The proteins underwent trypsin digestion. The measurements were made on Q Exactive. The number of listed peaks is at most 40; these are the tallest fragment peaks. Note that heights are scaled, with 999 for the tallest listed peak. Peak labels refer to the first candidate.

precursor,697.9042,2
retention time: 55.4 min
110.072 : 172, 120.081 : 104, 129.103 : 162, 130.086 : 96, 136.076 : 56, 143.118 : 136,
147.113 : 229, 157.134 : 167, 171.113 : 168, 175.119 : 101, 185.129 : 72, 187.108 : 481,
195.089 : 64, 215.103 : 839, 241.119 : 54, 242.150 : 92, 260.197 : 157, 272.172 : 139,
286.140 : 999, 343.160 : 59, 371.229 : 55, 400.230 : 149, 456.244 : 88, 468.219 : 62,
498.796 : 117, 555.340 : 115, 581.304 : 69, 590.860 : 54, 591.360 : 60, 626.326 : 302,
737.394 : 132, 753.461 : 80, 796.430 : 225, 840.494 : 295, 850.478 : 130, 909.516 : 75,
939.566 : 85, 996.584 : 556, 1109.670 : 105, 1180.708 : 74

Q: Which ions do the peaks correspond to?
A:
y1 +K: 147.11
y2 +I: 260.20
y7: 753.46
y8 +S: 840.49
y9 +V: 939.57
y10 +G: 996.58
y10^2: 498.80
y11 +I: 1109.67
y11^2: 555.34
y12 +A: 1180.71
y12^2: 590.86
b2 +DV: 215.10
b3 +A: 286.14
b5 +IG: 456.24
y1-H2O: 129.10
y1-NH3: 130.09
a2: 187.11
int(VA-CO): 143.12
int(AI-CO): 157.13
int(VA): 171.11
int(AI): 185.13
int(GH): 195.09
int(AIG): 242.15
imm. H: 110.07
y12^2+i: 591.36

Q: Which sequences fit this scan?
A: DVAIGVSGHSVIIK
Assignment confidence: 99%

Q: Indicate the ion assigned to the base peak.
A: m/z 286.140 is assigned as b3, that is, the first 3 residues (DVA), charge 1+.

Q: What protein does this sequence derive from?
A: Type IV pilus biogenesis protein PilM (pilM, Q1D0B0), residues 111 to 124.

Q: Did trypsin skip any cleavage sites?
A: Zero.

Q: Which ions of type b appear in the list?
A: b2, b3 and b5.